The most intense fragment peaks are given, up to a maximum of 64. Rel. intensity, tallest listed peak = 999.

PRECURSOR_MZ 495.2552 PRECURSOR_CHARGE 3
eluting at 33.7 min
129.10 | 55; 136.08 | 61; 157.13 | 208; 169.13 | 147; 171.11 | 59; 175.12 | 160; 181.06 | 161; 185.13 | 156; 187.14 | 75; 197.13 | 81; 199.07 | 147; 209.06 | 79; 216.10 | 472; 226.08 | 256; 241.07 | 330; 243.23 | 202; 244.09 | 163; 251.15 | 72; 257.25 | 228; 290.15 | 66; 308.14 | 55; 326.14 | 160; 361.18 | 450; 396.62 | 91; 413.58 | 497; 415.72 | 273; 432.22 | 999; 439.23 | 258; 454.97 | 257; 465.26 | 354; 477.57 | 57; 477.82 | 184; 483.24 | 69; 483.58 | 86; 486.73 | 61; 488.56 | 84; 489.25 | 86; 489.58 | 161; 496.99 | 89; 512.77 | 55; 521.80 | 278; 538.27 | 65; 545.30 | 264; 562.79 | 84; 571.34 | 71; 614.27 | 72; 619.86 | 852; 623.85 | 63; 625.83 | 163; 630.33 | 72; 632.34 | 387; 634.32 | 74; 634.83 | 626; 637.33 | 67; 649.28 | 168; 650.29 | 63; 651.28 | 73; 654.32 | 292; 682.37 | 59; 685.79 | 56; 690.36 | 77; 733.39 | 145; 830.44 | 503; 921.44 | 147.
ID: SQTSHLPTSLAADR [99%]
Calculated mass: 1482.7427 Da; Error: +0.7 ppm; Intensity explained: 51%; Bonds covered: 9 of 13; Source protein: Uncharacterized protein C19orf44 (C19orf44, Q9H6X5); Neutral mass: 1482.744 Da; Order not shown by the fragments: S1-Q2, T3-L6
Matched peaks: y1 = 175.12; y2 = 290.15; y3 = 361.18; y4 = 432.22; y5 = 545.30; y6 = 632.34; y7 = 733.39; y8 = 830.44; y8 2+ = 415.72; y12 2+ = 634.83; b2 = 216.10; b6 = 654.32; y12-H2O 2+ = 625.83; y13-NH3 2+ = 690.36; b2-NH3 = 199.07; b9-H2O = 921.44; parent-H2O 3+ = 489.25; parent-NH3 3+ = 489.58; int LA-CO = 157.13; int LA = 185.13; int HL = 251.15; int TSH = 326.14; int TSHL = 439.23

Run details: organism=Homo sapiens. MS/MS fragmentation: HCD.